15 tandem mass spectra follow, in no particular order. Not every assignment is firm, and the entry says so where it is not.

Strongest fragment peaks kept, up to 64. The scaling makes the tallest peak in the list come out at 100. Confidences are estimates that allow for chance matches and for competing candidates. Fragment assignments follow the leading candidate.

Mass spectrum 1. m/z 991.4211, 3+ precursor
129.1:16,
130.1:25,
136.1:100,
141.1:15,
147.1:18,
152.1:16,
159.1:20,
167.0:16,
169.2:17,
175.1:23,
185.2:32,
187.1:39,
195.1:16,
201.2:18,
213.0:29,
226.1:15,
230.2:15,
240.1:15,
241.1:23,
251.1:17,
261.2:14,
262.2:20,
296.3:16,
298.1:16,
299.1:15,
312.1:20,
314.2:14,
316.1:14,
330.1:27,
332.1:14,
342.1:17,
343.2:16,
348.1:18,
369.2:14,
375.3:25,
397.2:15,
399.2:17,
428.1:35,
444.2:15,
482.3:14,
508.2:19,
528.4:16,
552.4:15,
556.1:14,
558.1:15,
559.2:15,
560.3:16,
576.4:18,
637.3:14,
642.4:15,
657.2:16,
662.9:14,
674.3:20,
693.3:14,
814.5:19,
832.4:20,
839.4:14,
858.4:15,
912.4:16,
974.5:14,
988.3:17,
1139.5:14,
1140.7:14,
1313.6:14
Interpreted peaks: nothing assigned
Leading candidate: no peptide assigned

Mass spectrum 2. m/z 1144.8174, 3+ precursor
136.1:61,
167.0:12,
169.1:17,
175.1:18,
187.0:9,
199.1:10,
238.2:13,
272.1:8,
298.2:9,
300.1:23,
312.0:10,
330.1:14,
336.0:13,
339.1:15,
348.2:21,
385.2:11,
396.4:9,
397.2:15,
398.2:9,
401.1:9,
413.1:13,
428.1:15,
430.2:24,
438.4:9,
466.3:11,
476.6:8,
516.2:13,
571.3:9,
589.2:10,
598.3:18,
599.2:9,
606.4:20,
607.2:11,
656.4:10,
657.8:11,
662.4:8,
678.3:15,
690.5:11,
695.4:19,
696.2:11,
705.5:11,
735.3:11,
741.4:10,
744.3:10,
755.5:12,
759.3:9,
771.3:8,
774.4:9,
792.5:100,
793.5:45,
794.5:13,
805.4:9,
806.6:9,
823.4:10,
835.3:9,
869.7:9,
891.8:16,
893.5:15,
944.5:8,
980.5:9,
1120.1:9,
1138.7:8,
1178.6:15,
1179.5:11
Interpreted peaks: nothing assigned
Leading candidate: no peptide assigned

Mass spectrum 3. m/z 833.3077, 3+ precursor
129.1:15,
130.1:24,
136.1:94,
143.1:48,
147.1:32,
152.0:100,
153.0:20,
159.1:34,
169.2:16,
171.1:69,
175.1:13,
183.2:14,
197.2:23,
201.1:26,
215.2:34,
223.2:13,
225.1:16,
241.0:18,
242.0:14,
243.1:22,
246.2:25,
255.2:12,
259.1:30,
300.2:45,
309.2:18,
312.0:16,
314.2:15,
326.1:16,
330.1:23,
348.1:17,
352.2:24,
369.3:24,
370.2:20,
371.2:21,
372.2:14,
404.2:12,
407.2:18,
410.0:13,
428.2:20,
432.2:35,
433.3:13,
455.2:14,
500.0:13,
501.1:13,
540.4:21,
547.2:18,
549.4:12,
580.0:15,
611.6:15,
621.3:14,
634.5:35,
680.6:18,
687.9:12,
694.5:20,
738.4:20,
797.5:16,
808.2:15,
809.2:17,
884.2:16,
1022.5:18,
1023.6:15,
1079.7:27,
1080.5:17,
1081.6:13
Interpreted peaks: nothing assigned
Leading candidate: no reliable match

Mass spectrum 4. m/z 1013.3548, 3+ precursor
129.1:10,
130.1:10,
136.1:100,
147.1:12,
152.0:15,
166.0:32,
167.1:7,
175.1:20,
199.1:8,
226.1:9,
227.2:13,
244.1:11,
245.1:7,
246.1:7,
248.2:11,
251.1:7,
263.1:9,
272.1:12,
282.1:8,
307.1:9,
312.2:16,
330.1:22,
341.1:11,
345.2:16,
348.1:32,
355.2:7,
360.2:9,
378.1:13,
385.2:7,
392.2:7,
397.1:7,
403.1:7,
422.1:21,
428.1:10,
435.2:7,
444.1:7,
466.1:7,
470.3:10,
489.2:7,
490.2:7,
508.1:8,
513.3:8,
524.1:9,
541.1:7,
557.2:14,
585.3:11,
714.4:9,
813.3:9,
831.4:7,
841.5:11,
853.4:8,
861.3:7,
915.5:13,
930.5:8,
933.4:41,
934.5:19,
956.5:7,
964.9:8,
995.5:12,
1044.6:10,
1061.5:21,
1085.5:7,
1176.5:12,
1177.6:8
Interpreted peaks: nothing assigned
Leading candidate: none found

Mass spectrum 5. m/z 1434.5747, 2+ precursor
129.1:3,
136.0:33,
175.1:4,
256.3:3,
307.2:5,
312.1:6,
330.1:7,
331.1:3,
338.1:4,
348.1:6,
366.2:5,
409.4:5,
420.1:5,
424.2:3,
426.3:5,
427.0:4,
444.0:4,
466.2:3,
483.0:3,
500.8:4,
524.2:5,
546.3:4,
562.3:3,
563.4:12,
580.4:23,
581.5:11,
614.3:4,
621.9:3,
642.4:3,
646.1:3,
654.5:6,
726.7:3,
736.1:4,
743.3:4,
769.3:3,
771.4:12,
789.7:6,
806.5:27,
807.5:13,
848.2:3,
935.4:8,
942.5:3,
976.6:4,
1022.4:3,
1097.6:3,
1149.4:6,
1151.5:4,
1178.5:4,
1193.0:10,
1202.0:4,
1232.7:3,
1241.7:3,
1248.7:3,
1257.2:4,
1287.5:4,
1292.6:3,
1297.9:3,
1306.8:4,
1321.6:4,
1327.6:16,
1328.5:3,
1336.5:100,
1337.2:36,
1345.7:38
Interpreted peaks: nothing assigned
Leading candidate: no reliable match

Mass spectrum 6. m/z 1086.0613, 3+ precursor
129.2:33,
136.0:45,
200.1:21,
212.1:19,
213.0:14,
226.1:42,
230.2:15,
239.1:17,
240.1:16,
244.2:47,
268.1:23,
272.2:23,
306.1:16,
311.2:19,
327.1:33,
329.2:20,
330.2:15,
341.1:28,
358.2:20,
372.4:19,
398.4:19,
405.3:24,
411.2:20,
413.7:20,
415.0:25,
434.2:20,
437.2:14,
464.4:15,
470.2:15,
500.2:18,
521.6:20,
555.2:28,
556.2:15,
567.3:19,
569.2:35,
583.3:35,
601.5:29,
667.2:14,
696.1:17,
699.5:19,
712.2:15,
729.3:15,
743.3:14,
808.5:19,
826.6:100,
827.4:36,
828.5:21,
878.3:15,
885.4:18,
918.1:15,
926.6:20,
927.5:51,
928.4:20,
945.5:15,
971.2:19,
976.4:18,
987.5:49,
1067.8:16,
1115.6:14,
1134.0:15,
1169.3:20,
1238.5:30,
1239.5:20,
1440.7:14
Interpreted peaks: nothing assigned
Leading candidate: unidentified

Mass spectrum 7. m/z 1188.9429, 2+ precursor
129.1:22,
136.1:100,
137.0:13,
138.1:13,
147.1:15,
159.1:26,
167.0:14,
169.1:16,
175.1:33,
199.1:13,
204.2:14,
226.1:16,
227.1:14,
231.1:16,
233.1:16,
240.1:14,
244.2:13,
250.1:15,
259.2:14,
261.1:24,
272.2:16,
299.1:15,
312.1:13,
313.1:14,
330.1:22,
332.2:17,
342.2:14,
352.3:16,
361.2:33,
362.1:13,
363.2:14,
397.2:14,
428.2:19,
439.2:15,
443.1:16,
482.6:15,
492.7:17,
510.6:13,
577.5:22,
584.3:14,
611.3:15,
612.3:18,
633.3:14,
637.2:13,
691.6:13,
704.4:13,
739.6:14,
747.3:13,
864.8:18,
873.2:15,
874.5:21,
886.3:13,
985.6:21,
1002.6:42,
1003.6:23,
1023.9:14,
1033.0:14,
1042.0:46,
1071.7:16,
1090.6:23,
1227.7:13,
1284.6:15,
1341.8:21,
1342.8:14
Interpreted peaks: nothing assigned
Leading candidate: unidentified

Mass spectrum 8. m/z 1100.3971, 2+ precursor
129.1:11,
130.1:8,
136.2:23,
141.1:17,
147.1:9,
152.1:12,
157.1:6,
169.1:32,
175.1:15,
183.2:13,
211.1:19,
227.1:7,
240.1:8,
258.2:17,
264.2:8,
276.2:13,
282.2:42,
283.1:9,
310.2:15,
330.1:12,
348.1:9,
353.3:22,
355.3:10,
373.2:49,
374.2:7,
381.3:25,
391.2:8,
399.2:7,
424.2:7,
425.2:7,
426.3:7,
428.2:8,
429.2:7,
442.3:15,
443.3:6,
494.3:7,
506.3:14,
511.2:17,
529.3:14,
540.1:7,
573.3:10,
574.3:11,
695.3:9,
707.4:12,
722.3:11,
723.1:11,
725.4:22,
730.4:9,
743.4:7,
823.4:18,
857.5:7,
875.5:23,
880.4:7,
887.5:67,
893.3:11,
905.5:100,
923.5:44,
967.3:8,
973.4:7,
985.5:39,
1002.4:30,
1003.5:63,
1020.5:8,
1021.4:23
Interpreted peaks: 147.1 -> y1, 276.2 -> y2, 391.2 -> y3, 506.3 -> y4, 722.3 -> y6, 730.4 -> y13^2, 169.1 -> b2, 282.2 -> b3, 381.3 -> b4, 129.1 -> y1-18, 258.2 -> y2-18, 373.2 -> y3-18, 1020.5 -> y10-98, 264.2 -> b3-18, 141.1 -> a2, 353.3 -> a4, 424.2 -> a5
Leading candidate: APLVASDSSS[Phospho]SGGS[Phospho]DSEDDEK (confidence 15%); or APLVASDSSSS[Phospho]GGS[Phospho]DSEDDEK (confidence 10%); or APLVAS[Phospho]DSSSSGGS[Phospho]DSEDDEK (confidence 10%); or APLVASDSS[Phospho]SSGGS[Phospho]DSEDDEK (confidence 10%); or another sequence or form (confidence 55%)
Localization is not certain.

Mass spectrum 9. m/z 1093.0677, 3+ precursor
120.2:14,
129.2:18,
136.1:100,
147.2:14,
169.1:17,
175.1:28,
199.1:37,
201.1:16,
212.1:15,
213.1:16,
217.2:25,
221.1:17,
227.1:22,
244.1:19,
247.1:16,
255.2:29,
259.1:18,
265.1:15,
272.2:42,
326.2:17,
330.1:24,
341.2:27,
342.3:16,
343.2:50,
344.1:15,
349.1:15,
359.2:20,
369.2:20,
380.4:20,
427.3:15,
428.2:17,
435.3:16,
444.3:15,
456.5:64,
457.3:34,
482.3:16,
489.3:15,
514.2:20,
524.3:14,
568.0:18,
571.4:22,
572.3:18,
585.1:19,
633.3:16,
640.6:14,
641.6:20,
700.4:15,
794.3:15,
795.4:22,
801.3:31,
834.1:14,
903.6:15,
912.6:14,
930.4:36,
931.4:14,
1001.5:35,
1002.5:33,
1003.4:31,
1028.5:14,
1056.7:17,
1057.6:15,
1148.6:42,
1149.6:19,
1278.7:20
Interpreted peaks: nothing assigned
Leading candidate: no peptide assigned

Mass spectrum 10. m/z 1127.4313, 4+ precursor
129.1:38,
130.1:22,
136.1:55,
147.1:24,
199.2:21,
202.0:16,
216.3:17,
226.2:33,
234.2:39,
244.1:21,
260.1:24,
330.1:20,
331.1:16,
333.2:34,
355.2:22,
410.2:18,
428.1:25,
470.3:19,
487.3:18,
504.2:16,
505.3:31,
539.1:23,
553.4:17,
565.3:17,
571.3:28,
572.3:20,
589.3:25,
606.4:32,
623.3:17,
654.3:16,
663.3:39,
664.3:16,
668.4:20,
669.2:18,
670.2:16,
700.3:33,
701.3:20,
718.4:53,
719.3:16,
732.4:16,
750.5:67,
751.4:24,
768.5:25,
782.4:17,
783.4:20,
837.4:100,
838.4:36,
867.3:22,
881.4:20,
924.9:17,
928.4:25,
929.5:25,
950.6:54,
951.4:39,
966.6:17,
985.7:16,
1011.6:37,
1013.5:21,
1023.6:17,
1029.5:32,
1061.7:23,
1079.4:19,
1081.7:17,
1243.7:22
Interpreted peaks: nothing assigned
Leading candidate: unassigned

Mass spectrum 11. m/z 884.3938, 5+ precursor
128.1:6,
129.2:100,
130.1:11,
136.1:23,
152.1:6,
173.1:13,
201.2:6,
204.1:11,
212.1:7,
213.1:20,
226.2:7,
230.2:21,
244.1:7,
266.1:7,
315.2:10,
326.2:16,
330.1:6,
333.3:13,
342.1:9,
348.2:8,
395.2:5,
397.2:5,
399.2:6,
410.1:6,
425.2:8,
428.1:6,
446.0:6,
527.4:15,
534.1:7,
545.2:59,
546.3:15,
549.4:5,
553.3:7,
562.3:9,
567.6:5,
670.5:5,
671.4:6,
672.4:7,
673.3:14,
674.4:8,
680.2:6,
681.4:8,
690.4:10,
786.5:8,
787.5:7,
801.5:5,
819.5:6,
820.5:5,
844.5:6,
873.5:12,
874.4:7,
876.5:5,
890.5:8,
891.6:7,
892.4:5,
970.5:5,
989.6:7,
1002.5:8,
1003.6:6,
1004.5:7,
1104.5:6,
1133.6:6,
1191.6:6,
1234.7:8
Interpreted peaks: nothing assigned
Leading candidate: no confident match

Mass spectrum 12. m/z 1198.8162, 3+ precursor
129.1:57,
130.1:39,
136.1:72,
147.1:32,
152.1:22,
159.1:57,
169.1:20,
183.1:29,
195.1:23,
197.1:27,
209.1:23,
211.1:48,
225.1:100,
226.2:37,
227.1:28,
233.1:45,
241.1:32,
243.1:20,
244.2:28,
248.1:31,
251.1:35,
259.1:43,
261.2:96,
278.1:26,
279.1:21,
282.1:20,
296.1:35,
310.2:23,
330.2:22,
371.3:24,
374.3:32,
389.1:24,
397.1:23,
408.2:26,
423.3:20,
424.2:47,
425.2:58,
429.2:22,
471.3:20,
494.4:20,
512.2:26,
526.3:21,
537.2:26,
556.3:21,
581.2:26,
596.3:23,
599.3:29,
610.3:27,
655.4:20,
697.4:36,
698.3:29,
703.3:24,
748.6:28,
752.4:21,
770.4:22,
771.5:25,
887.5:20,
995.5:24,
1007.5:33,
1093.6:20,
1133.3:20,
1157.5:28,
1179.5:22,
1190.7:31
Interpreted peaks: nothing assigned
Leading candidate: no reliable match

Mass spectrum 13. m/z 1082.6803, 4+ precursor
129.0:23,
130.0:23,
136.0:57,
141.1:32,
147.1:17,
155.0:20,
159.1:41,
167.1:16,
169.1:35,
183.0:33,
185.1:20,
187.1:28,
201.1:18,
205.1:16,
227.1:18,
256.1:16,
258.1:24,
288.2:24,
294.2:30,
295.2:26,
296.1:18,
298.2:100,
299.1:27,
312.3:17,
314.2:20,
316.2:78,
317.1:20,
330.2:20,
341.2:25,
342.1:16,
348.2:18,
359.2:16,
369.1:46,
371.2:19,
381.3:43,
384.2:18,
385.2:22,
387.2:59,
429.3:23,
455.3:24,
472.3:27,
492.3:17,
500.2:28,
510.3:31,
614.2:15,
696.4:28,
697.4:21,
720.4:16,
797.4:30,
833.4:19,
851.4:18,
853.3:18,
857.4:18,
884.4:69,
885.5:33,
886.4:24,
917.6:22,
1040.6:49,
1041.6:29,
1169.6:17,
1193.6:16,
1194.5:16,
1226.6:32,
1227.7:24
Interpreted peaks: nothing assigned
Leading candidate: no reliable match

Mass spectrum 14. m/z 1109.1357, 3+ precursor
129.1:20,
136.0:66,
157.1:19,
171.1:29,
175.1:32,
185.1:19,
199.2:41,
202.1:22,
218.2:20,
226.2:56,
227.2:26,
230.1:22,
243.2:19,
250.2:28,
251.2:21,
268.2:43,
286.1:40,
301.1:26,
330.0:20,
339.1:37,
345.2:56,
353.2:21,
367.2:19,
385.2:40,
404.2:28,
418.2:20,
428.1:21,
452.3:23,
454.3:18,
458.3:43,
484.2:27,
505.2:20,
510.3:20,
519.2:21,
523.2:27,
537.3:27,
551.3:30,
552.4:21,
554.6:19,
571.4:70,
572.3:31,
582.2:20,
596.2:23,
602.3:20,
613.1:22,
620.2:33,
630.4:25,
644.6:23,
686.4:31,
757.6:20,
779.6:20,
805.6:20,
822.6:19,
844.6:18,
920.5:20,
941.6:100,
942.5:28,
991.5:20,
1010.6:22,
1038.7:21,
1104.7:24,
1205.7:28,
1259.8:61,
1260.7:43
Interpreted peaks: nothing assigned
Leading candidate: no peptide assigned

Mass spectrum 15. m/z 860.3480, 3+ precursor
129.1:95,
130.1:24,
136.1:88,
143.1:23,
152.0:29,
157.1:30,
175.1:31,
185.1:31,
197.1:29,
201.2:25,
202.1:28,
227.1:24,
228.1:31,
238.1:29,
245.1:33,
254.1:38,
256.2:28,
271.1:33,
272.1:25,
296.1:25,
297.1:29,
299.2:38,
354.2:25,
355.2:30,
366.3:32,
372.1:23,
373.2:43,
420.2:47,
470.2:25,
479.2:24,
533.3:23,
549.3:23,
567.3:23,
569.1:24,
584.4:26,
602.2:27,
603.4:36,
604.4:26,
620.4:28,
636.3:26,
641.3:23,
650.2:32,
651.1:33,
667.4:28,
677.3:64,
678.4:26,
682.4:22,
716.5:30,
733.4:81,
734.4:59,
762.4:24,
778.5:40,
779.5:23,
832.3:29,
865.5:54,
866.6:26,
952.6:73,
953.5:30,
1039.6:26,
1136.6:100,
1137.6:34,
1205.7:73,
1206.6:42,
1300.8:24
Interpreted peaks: 175.1 -> y1, 420.2 -> y4, 533.3 -> y5, 620.4 -> y6, 677.3 -> y7, 778.5 -> y8, 865.5 -> y9, 952.6 -> y10, 1039.6 -> y11, 1136.6 -> y12, 569.1 -> y12^2, 716.5 -> y14^2, 202.1 -> b2, 157.1 -> y1-18, 667.4 -> y14-98^2, 185.1 -> b2-17, 271.1 -> b3-18, 372.1 -> b4-18, 373.2 -> b4-17, 603.4 -> y13-98^2 or y6-17, 678.4 -> y7 M+1, 779.5 -> y8 M+1, 866.6 -> y9 M+1, 953.5 -> y10 M+1, 1137.6 -> y12 M+1
Leading candidate: SNSTET[Phospho]LS[Phospho]PAKS[Phospho]PSSSTGSIASSR (confidence 50%); or SNST[Phospho]ETLS[Phospho]PAKS[Phospho]PSSSTGSIASSR (confidence 35%); or SNS[Phospho]TETLS[Phospho]PAKS[Phospho]PSSSTGSIASSR (confidence 10%)
Localization is not certain.

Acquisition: Sample source (organism): Mus musculus. Note that the instrument was Orbitrap Fusion Lumos. MS2 resolution: low (0.5 m/z tolerance).